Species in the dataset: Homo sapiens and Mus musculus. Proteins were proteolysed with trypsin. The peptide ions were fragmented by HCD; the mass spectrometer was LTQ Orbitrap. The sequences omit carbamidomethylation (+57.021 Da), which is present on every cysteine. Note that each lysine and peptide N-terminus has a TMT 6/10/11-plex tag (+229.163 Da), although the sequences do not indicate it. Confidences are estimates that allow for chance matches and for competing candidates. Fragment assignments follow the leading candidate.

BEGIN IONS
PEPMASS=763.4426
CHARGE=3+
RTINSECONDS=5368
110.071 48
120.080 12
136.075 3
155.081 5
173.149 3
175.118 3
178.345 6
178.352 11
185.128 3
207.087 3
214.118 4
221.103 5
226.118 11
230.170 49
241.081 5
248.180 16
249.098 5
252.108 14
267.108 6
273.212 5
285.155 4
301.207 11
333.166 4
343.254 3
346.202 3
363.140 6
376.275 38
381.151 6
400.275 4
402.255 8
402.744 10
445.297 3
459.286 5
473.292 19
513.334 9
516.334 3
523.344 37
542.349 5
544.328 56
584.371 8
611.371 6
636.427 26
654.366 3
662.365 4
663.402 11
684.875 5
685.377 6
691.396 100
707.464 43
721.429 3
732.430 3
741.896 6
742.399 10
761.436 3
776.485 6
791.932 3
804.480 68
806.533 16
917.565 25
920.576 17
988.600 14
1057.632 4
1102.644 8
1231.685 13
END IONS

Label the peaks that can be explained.
110.071  Imm-H
120.080  Imm-F
185.128  internal LA
214.118  internal NV
230.170  intact tag
249.098  internal EH-H2O
252.108  internal HN
267.108  internal EH
273.212  a1
285.155  internal NVA
301.207  b1
363.140  internal NEH-H2O
376.275  y1
381.151  internal NEH
402.255  b2
445.297  a3
473.292  b3
516.334  a4
523.344  y2
544.328  b4
636.427  y3
663.402  a5
684.875  b11++
685.377  b11++ isotope
691.396  b5
707.464  y4
741.896  b12++
742.399  b12++ isotope
776.485  a6
804.480  b6
806.533  y5
917.565  b7
920.576  y6
988.600  b8
1057.632  y7
1102.644  b9
1231.685  b10

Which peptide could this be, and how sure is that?
ATAAFILANEHNVALFK
Reliability: 99%
Also possible: none close

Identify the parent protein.
Importin-5 (IPO5, O00410, Homo sapiens), residues 196 to 212 (other genes whose proteins hold it: 1).

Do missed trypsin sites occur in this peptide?
No.

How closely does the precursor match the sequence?
Theory gives m/z 763.4438; the error is then -1.5 ppm.